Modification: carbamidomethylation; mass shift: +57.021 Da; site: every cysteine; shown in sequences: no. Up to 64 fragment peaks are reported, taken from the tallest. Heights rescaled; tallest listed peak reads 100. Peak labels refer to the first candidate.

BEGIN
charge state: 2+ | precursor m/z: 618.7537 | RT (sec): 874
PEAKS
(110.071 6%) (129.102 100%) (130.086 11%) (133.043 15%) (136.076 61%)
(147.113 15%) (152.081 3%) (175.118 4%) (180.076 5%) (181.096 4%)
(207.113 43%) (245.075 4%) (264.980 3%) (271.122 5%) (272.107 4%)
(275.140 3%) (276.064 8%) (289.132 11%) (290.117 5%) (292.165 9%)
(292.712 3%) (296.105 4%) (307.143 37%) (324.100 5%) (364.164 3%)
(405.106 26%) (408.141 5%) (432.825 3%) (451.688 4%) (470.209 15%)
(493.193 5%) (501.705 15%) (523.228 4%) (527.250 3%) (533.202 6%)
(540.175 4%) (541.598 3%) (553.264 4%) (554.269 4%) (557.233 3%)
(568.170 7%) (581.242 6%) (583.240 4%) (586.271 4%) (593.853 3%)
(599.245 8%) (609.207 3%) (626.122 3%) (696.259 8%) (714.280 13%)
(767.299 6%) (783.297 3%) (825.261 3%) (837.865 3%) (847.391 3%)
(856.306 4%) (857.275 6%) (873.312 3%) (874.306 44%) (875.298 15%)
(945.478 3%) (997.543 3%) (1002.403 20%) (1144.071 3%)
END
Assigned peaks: 129.102 [y1-H2O] | 136.076 [imm(Y)] | 874.306 [y6] | 207.113 [a2] | 307.143 [y2] | 405.106 [int CDE] | 1002.403 [y7] | 133.043 [imm(C(cam))] | 147.113 [y1] | 501.705 [y7++] | 470.209 [y3] | 714.280 [y5] | 130.086 [y1-NH3] | 289.132 [y2-H2O] | 292.165 [int YK] | 599.245 [y4] | 696.259 [y5-H2O] | 276.064 [int CD] | 568.170 [int CDEY] | 581.242 [y4-H2O] | 533.202 [int KCDE] | 767.299 [b6] | 857.275 [y6-NH3] | 290.117 [y2-NH3] | 408.141 [int DEY] | 493.193 [y7-NH3++] | 324.100 [int YC] | 523.228 [b4] | 583.240 [y8++] | 245.075 [int DE] | 856.306 [y6-H2O] | 296.105 [int YC-CO]
Sequence: AYKCDEYCK
Confidence: secure
PTMs: only the fixed ones | Chemical formula: C52H77N13O18S2 | Calculated monoisotopic mass: 1235.4951 Da | Explained intensity: 81% | Cleavages seen: 8 of 8 | Observed mass: 1235.493 Da | Order taken from the database: none

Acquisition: Experimental condition: run type: standard. MS2 fragmentation method: HCD. The peptides are synthetic standards.